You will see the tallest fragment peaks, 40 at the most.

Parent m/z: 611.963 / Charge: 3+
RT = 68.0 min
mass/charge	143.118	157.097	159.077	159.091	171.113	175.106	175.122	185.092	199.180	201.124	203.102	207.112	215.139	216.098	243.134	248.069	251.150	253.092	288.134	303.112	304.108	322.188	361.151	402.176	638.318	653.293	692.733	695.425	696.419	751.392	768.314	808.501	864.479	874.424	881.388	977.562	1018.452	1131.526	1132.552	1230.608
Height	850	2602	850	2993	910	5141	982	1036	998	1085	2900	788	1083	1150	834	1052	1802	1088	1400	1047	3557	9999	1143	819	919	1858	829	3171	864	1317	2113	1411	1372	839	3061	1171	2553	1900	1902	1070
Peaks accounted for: 159.091 = W immonium | 175.106 = a(2) | 175.122 = y(1) | 185.092 = b(2)-H2O | 203.102 = b(2) | 216.098 = internal TN | 251.150 = internal LH | 288.134 = internal TW | 322.188 = y(2) | 402.176 = internal NTW | 653.293 = y(5) | 768.314 = y(6) | 881.388 = y(7) | 1018.452 = y(8) | 1131.526 = y(9) | 1230.608 = y(10)
Matches: {"TTNTWVLHLDSEDFR": "near certain"}
Modified residues: none
Elemental formula: C81H120N22O27
Cleavages seen: 9 of 14
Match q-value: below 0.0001
Source protein: Fas apoptotic inhibitory molecule 1 (FAIM, Q0IIF6)
Position in protein: 118-132
Species: Bos taurus
Probably mixed in: SC[Carbamidomethyl]LLLQFTDK (2+), giving 248.069 = b(2) | 361.151 = b(3) | 751.392 = y(6) | 864.479 = y(7) | 977.562 = y(8)

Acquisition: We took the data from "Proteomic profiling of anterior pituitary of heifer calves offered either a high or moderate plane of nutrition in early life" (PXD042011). Origin (species): Bos taurus. Sample conditions: material: anterior pituitary; time: 21 weeks of age. Protease for the digest: trypsin. MS instrument: Q Exactive HF | fragmentation: HCD.